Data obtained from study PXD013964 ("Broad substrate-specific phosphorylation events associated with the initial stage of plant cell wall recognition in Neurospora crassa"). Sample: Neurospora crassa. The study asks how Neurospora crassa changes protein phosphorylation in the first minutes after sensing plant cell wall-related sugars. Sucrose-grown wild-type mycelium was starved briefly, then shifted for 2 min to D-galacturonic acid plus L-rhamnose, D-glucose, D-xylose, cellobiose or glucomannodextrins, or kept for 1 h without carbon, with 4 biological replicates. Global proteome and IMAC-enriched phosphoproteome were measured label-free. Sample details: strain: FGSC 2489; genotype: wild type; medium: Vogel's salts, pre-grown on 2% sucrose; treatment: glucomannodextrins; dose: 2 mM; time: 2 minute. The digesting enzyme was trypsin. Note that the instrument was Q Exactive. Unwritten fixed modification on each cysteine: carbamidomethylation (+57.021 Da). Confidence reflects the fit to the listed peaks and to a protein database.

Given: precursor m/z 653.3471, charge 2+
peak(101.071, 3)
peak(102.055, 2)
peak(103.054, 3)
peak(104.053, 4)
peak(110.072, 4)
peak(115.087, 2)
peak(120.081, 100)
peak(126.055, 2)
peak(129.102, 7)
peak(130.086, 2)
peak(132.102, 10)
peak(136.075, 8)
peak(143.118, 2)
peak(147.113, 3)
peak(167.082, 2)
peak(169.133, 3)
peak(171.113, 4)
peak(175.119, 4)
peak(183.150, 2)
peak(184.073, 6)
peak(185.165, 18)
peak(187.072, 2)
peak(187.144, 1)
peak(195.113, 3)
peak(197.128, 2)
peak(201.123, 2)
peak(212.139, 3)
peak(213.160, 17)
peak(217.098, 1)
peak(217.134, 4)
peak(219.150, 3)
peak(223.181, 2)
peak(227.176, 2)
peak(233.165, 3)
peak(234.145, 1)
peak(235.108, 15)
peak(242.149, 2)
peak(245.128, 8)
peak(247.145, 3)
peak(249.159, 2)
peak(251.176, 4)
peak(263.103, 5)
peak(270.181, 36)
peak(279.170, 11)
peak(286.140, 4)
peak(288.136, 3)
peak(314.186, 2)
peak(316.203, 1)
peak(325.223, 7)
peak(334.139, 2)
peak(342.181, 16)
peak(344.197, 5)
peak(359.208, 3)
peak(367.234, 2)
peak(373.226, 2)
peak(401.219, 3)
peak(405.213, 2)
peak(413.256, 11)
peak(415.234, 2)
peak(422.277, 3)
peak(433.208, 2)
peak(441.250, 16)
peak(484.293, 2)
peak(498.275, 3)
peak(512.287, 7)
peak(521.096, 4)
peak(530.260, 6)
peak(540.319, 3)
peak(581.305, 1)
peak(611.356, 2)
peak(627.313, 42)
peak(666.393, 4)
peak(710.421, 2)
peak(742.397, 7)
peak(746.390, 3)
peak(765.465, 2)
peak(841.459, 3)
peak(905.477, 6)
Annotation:
120.081,Imm-F
627.313,int. PPFVAD
270.181,b3
185.165,a2
213.160,b2
441.250,int. PPFV
342.181,int. PPF
235.108,int. DF-CO
279.170,y2
132.102,y1
245.128,int. PF
742.397,b7
512.287,int. PPFVA
905.477,y8
530.260,int. PFVAD
344.197,int. PFV
263.103,int. DF
286.140,int. VAD
104.053,Imm-M
217.134,int. PF-CO
171.113,int. LG
195.113,int. PP
247.145,int. FV
401.219,b4
219.150,int. FV-CO
498.275,b5
841.459,b8
143.118,int. LG-CO
334.139,int. ADF
433.208,int. FVAD
373.226,a4
415.234,int. PFVA
187.072,int. AD
Interpretation: VLGMPPFVADFL (firm, 99%)
Modified residues: none | Chemical formula: C64H96N12O15S | Share of listed intensity explained: 73% | Cleavages seen: 8 of 11 | Organism: Neurospora crassa